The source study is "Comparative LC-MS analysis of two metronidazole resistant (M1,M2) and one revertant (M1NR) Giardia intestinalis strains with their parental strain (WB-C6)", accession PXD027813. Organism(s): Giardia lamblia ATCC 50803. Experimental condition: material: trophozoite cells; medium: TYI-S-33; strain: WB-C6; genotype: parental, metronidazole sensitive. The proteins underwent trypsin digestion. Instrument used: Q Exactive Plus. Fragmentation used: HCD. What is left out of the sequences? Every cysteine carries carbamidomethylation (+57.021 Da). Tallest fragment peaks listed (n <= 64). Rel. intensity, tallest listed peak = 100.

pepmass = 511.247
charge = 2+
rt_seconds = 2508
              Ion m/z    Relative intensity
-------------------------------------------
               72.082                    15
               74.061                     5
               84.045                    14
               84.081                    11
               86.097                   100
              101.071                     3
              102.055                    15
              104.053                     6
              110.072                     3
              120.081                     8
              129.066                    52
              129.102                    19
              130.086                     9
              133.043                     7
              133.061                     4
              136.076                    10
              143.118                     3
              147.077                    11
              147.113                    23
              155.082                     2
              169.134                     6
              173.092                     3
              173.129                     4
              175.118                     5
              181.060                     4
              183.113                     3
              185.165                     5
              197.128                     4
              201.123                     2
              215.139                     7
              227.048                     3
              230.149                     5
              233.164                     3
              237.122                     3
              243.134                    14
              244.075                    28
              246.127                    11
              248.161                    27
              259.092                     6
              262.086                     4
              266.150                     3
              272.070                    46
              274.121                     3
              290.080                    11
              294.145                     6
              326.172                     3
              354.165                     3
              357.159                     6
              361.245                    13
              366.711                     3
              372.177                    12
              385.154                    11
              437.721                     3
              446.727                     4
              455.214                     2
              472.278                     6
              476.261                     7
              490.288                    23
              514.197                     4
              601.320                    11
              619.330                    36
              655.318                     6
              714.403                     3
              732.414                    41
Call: ECLEELTK
Confidence: confident
Formula: C42H72N10O17S; Theoretical neutral mass: 1020.4798 Da; Bonds covered: 7 of 7; Species: Giardia intestinalis
What each peak is: {"86.097": "imm(L/I)", "272.070": "b2-H2O", "732.414": "y6", "619.330": "y5", "248.161": "y2", "147.113": "y1", "490.288": "y4", "129.102": "y1-H2O", "102.055": "a1", "84.045": "imm(E-H2O)", "243.134": "int LE", "361.245": "y3", "372.177": "int LEE", "385.154": "b3-H2O", "246.127": "int CL-CO", "601.320": "y5-H2O", "290.080": "b2", "84.081": "imm(K-NH3)", "130.086": "y1-NH3", "215.139": "int LT", "133.043": "imm(C(cam))", "259.092": "int EE", "472.278": "y4-H2O", "230.149": "y2-H2O", "74.061": "imm(T)", "446.727": "y7++", "197.128": "int LT-H2O", "514.197": "b4-H2O", "262.086": "a2", "366.711": "y6++", "714.403": "y6-H2O", "274.121": "int CL", "437.721": "y7-H2O++", "354.165": "int LEE-H2O"}